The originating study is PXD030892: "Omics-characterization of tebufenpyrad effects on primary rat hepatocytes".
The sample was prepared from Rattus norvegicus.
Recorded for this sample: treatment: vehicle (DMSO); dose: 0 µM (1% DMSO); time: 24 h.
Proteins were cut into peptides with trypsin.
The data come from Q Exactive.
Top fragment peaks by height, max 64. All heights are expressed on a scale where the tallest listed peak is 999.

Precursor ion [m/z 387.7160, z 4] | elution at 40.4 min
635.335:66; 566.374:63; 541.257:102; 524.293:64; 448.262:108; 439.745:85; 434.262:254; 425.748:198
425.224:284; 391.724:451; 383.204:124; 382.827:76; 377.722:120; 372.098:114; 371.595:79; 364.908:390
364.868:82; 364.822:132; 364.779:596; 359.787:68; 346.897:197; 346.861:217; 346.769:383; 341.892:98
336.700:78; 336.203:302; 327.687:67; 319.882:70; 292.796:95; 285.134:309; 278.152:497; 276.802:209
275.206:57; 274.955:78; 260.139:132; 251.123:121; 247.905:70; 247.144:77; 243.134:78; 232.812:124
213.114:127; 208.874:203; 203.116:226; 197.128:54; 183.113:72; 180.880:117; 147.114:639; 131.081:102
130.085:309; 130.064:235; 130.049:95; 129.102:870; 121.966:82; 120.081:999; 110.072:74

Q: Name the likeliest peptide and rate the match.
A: KIFHQQLEVFMK
ID confidence: 99%

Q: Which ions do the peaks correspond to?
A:
Imm-H	110.072
Imm-F	120.081
y1-18	129.102
y1-17	130.085
y1	147.114
y3^2	213.114
y2	278.152
b5^2	327.687
b6-17^2	383.204
b6^2	391.724
y3	425.224
b7-17^2	439.745
b7^2	448.262
y4	524.293
FHQQ internal	541.257